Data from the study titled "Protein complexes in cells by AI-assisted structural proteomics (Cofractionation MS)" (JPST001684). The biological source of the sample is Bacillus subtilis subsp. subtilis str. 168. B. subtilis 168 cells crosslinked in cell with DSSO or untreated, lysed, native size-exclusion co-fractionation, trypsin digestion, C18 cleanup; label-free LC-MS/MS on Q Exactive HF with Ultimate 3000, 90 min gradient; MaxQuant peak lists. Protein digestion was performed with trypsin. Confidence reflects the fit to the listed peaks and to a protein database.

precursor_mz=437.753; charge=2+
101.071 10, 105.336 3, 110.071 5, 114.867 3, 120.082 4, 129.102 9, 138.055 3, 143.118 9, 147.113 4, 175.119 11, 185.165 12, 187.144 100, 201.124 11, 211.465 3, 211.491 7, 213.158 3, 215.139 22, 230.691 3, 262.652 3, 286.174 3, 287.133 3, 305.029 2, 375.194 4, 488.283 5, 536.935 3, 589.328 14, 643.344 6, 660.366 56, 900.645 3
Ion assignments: 175.119 [y1]; 375.194 [y3]; 488.283 [y4]; 589.328 [y5]; 660.366 [y6]; 215.139 [b2]; 286.174 [b3]; 287.133 [y2-NH3]; 643.344 [y6-NH3]; 187.144 [a2]
Likeliest peptide: TLATLAER (prob. 0.99)
Modifications: none
Formula: C37H67N11O13
Monoisotopic mass: 873.4920 Da
Matched intensity: 69%
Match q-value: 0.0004
Taxon: Bacillus subtilis
Neutral mass: 873.491 Da
Residues the ladder does not order: T1-L2, A6-E7